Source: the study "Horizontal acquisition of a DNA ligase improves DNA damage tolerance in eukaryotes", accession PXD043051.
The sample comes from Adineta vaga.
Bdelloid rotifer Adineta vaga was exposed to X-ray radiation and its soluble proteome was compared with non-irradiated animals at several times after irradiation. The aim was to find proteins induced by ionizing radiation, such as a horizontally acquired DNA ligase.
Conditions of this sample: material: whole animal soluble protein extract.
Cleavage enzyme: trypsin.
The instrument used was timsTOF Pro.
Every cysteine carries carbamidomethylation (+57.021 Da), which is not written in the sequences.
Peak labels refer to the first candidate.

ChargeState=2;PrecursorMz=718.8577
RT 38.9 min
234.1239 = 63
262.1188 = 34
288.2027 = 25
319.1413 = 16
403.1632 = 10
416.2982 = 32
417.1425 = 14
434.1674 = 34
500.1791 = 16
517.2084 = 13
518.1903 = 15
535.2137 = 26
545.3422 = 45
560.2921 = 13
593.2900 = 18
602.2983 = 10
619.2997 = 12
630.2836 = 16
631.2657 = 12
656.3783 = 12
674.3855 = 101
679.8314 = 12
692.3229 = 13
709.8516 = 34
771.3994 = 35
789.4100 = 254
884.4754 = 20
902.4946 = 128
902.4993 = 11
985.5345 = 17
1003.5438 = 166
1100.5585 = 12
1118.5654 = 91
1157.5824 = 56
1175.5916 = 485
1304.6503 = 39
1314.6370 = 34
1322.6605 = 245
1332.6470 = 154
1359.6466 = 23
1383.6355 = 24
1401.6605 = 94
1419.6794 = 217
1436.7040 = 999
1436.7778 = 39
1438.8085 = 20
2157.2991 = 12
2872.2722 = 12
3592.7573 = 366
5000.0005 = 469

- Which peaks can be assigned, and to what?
  288.2027 (y(2)) | 416.2982 (y(3)) | 545.3422 (y(4)) | 674.3855 (y(5)) | 789.4100 (y(6)) | 902.4946 (y(7)) | 1003.5438 (y(8)) | 1118.5654 (y(9)) | 1175.5916 (y(10)) | 1322.6605 (y(11)) | 262.1188 (b(2)) | 319.1413 (b(3)) | 434.1674 (b(4)) | 535.2137 (b(5)) | 656.3783 (y(5)-H2O) | 771.3994 (y(6)-H2O) | 985.5345 (y(8)-H2O) | 1100.5585 (y(9)-H2O) | 1157.5824 (y(10)-H2O) | 1304.6503 (y(11)-H2O) | 417.1425 (b(4)-NH3) | 517.2084 (b(5)-H2O) | 518.1903 (b(5)-NH3) | 630.2836 (b(6)-H2O) | 234.1239 (a(2)) | 709.8516 (precursor-H2O²⁺) | 1436.7040 (precursor)

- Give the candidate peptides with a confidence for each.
  NFGDTLDEEKLR (confidence 0.99)

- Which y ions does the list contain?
  y2, y3, y4, y5, y6, y7, y8, y9, y10 and y11.

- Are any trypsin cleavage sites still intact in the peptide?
  The number of missed sites is 1: after K10.

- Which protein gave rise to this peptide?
  Polyadenylate-binding protein (IZO911_LOCUS37954, A0A813X2Z9, Adineta steineri), residues 201 to 212 (other genes whose proteins hold it: 2).